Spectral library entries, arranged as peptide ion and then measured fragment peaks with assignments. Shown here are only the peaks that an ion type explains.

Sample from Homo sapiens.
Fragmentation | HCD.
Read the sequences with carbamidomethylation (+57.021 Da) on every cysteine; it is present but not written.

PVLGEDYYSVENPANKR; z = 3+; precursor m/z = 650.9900
[136.075, 26.9] = imm Y
[169.133, 88.6] = a(2)
[175.118, 14.7] = y(1)
[197.128, 59.4] = b(2)
[293.175, 15.2] = y(5)++
[585.344, 56.3] = y(5)
[670.829, 14.2] = y(11)++
[699.388, 35.8] = y(6)
[774.363, 11.9] = b(7)
[821.375, 43.8] = y(14)++
[828.428, 46.5] = y(7)
[877.917, 100.0] = y(15)++
[1014.532, 37.0] = y(9)
[1177.597, 13.0] = y(10)
Reliability: 0.99

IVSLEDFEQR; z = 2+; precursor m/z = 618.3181
[120.081, 3.2] = imm F
[173.128, 12.1] = int SL-CO
[175.119, 5.8] = y(1)
[185.165, 63.1] = a(2)
[187.108, 2.5] = int VS
[201.123, 6.9] = int SL
[213.160, 26.1] = b(2)
[215.139, 1.0] = int LE-CO
[243.133, 1.5] = int LE
[277.117, 1.0] = int FE
[282.181, 8.2] = b(3)-H2O
[286.150, 2.5] = y(2)-NH3
[300.192, 8.9] = b(3)
[303.177, 12.2] = y(2)
[330.166, 2.0] = int SLE
[392.145, 1.1] = int EDF
[395.265, 1.9] = b(4)-H2O
[432.220, 3.8] = y(3)
[445.192, 1.6] = int SLED
[562.264, 1.0] = y(4)-NH3
[579.289, 20.1] = y(4)
[677.286, 1.0] = y(5)-NH3
[694.315, 19.5] = y(5)
[805.351, 3.4] = y(6)-H2O
[823.357, 31.2] = y(6)
[936.443, 13.1] = y(7)
[1023.474, 100.0] = y(8)
[1122.542, 8.5] = y(9)
Reliability: 0.99

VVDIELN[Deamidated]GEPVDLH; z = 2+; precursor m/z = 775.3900
[110.072, 12.0] = imm H
[156.077, 25.3] = y(1)
[171.149, 37.2] = a(2)
[199.144, 23.8] = b(2)
[201.124, 31.8] = int DI-CO
[229.118, 15.5] = int DI
[243.135, 17.6] = int IE
[269.161, 16.7] = y(2)
[312.156, 15.5] = int PVD
[314.172, 93.8] = b(3)
[328.189, 12.5] = int VDI
[358.161, 27.5] = int DIE
[384.189, 21.9] = y(3)
[399.260, 27.2] = a(4)
[425.242, 11.5] = int PVDL
[427.256, 6.4] = b(4)
[457.231, 27.1] = int VDIE
[471.248, 12.0] = int DIEL
[538.291, 5.1] = b(5)-H2O
[556.298, 37.9] = b(5)
[562.303, 4.5] = y(5)-H2O
[580.310, 100.0] = y(5)
[669.387, 13.0] = b(6)
[691.347, 15.3] = y(6)-H2O
[766.369, 34.8] = y(7)
[881.405, 76.5] = y(8)
[994.487, 37.1] = y(9)
[1105.524, 14.6] = y(10)-H2O
Reliability: 0.99